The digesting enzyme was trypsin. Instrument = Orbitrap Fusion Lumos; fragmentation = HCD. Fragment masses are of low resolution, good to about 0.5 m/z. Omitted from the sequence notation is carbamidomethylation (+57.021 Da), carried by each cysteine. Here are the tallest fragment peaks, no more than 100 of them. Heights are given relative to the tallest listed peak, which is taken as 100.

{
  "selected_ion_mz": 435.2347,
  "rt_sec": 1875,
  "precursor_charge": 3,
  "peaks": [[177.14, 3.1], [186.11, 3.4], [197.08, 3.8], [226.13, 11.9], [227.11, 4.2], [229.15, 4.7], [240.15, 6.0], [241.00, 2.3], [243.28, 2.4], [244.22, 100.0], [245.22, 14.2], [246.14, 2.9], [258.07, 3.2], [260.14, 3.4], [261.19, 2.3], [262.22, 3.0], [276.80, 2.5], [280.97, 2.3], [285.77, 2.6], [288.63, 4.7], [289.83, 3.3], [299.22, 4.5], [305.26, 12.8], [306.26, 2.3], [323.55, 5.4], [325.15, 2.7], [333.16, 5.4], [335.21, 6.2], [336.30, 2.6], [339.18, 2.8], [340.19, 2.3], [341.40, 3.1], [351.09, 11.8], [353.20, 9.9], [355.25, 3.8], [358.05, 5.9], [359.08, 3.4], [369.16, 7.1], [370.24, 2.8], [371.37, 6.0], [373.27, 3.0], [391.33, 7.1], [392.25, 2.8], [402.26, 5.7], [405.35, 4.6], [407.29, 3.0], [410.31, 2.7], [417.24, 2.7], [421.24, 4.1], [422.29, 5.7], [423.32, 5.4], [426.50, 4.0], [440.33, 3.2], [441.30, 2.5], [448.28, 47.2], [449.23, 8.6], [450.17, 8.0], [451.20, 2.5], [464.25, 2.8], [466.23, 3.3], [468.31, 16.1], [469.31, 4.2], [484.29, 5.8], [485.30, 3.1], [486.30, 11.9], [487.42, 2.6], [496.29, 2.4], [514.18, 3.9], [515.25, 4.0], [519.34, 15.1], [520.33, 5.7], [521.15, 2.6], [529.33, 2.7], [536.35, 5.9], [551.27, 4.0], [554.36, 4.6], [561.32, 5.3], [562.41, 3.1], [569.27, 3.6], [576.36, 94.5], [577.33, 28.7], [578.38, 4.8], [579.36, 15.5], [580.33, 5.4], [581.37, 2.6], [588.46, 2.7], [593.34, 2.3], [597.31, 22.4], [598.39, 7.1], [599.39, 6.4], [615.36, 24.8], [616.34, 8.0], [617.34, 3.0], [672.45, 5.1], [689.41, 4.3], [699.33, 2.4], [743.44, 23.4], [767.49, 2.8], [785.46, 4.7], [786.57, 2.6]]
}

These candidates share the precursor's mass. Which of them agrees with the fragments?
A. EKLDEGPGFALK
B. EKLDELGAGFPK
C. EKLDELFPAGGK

B.

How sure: confident
Explained peaks:
226.13	y2-H2O+
244.22	y2+
353.20	b3-H2O+
371.37	b3+
391.33	y3+
448.28	y4+
449.23	y4+ isotope
468.31	b4-H2O+
486.30	b4+
487.42	b4+ isotope
519.34	y5+
520.33	y5+ isotope
576.36	y6+
577.33	y6+ isotope
597.31	b5-H2O+
615.36	b5+
616.34	b5+ isotope
689.41	y7+
785.46	b7+
786.57	b7+ isotope